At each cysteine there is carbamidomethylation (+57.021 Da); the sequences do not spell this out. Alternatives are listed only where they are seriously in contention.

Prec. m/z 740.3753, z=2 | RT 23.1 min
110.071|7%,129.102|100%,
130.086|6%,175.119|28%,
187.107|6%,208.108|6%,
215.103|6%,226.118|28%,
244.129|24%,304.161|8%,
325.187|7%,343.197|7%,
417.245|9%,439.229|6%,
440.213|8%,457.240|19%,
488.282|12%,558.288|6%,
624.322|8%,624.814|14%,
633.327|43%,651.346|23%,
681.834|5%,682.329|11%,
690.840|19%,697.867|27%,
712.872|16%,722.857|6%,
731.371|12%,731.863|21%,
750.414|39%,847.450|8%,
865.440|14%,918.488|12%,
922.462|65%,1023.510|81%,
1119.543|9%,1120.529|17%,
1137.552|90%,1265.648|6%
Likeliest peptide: VDKNTGDVYALER [high]
Mods: none; Chemical formula: C63H102N18O23; Mass error: -0.3 ppm; Share of listed intensity explained: 74%; Bond coverage: 12 of 12; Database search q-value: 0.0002; Stretches of unproven order: none
Assigned peaks: y_1+ = 175.119, y_2+ = 304.161, y_3+ = 417.245, y_4+ = 488.282, y_5+ = 651.346, y_6+ = 750.414, y_7+ = 865.440, y_8+ = 922.462, y_9+ = 1023.510, y_10+ = 1137.552, y_11+ = 1265.648, y_11++ = 633.327, y_12++ = 690.840, b_2+ = 215.103, b_3+ = 343.197, b_4+ = 457.240, b_5+ = 558.288, y_10-H2O+ = 1119.543, y_10-NH3+ = 1120.529, y_11-H2O++ = 624.322, y_11-NH3++ = 624.814, y_12-H2O++ = 681.834, y_12-NH3++ = 682.329, b_3-H2O+ = 325.187, b_4-H2O+ = 439.229, b_4-NH3+ = 440.213, a_2+ = 187.107, prec-H2O++ = 731.371, prec-NH3++ = 731.863, int(DK) = 244.129

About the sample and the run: The protease used was trypsin. Acquisition was done on Q Exactive HF-X.